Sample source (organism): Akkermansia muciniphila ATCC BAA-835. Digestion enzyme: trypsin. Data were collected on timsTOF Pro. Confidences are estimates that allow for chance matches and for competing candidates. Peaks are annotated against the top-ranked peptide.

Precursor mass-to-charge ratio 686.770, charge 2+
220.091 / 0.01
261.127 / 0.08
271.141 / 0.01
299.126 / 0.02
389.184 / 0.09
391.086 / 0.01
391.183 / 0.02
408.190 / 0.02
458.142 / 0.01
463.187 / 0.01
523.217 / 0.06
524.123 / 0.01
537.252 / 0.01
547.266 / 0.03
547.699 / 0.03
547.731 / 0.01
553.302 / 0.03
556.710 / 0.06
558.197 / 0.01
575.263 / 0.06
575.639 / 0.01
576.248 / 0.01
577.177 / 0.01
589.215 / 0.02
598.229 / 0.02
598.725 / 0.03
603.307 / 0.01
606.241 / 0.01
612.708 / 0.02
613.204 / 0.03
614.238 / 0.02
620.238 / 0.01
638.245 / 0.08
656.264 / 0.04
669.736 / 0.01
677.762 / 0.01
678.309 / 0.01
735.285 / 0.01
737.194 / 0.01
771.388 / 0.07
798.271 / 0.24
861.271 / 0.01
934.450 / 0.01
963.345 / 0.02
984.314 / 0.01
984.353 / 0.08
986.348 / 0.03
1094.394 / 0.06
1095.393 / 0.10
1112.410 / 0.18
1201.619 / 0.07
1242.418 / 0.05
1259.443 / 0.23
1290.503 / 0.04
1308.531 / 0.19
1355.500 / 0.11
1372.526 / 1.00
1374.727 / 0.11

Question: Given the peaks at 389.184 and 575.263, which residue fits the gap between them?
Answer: The gap amounts to 186.079; the matching residue is tryptophan (W) at residue mass 186.079.

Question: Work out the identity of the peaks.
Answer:
ion	m/z
y3 +C[+57.0215]TK	408.190
y4 +D	523.217
y5 +D	638.245
y6 +C[+57.0215]	798.271
y7 +W	984.353
y8 +Q	1112.410
y8^2+	556.710
y9 +M[+15.9949]	1259.443
b2 +LM[+15.9949]	261.127
b3 +Q	389.184
b4 +W	575.263
y5-18	620.238
y8-18	1094.394
y8-17	1095.393
y8-18^2+	547.699
y9-17	1242.418
a4	547.266
p-18^2+	677.762
p	1372.526

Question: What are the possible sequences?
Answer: LM[+15.9949]QWC[+57.0215]DDC[+57.0215]TK
Conf.: 99%
Alternative assignments: -

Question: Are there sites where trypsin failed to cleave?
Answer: The peptide contains none.

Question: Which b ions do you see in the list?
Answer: b2, b3 and b4.